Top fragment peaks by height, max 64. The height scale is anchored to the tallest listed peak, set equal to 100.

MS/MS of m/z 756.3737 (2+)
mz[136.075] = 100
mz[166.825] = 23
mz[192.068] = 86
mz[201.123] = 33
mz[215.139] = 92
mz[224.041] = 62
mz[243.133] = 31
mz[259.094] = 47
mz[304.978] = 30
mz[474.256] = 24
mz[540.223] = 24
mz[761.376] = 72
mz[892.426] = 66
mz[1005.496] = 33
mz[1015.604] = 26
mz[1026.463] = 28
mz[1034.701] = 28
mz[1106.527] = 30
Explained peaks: 761.376 y6, 892.426 y7 +M, 1005.496 y8 +L, 243.133 b2 +EI, 215.139 a2, 136.075 imm. Y
Best hit: EIYTLMNELTER (confidence 90%)
Modified residues: none
Elemental formula: C65H106N16O23S
Precursor error: -0.6 ppm
Intensity explained: 47%
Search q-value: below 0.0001
Measured neutral mass: 1510.733 Da
Residues whose order the peaks leave open: E1-I2, Y3-T4, N7-R12

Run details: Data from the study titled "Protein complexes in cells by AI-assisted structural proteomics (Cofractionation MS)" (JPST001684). The sample was taken from Bacillus subtilis subsp. subtilis str. 168. Sample details: strain: 168. Proteins were cut into peptides with trypsin. These spectra were measured on Q Exactive.